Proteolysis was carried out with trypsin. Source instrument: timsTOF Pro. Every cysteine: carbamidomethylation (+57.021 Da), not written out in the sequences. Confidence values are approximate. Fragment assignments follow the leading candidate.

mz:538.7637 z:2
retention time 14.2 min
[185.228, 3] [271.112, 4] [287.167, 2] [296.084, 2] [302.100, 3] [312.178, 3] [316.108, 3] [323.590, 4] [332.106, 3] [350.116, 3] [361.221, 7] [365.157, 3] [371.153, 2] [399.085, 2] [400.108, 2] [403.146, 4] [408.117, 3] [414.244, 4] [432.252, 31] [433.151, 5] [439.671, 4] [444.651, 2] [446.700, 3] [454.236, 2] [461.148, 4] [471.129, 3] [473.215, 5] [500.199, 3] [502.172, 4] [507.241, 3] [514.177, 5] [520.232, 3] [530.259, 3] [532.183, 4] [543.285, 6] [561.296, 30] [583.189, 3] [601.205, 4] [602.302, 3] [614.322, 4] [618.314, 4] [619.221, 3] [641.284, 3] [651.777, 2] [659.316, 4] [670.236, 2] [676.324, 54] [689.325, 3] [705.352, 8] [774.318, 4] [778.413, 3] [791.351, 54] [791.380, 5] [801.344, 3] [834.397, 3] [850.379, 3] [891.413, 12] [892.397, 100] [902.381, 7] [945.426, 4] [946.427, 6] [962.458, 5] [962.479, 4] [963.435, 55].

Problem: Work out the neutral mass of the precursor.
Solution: 1075.513 Da [(m/z − 1.00728) × 2].

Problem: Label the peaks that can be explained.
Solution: 361.221 -> y3 +SVR | 432.252 -> y4 +A | 561.296 -> y5 +E | 676.324 -> y6 +D | 791.351 -> y7 +D | 892.397 -> y8 +T | 446.700 -> y8(2+) | 963.435 -> y9 +A | 414.244 -> y4-H2O | 543.285 -> y5-H2O | 774.318 -> y7-NH3 | 945.426 -> y9-H2O | 473.215 -> y9-H2O(2+) | 332.106 -> internal-TDD | 403.146 -> internal-ATDD | 461.148 -> internal-TDDE

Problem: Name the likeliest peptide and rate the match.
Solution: IATDDEASVR
How sure: confident
Lower-ranked matches: n/a

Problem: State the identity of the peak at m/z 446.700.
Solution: m/z 446.700 is due to y8(2+), that is, the last 8 residues (TDDEASVR), charge 2+.

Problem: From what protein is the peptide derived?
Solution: Nidogen 1 (A0A8C7QNQ6, Oncorhynchus mykiss), residues 185 to 194; number of other genes with the same peptide: 11.

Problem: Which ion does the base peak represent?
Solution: m/z 892.397 is identified as y8, representing the last 8 residues (TDDEASVR), charge 1+.

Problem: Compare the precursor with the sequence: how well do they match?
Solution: theoretical_mz=538.7646; error=-1.6 ppm.